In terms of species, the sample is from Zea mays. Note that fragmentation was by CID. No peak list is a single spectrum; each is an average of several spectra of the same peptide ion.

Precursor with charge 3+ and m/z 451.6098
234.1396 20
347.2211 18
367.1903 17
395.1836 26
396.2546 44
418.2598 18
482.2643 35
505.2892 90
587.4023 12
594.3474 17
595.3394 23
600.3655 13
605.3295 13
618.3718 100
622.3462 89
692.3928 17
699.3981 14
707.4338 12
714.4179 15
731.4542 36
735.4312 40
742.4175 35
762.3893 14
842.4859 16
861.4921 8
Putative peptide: KVPAPEILSALSK (99%)
Modified residues: none
Chemical formula: C62H109N15O18
Calculated mass: 1351.8075 Da
Intensity explained: 76%
Explained peaks:
  618.3718 y6
  505.2892 y5
  622.3462 b6
  396.2546 b4
  735.4312 b7
  731.4542 y7
  395.1836 PAPE internal
  595.3394 b12-NH3++
  234.1396 y2
  418.2598 y4
  347.2211 y3
  594.3474 a6
  842.4859 y8-H2O
  600.3655 y6-H2O
  707.4338 a7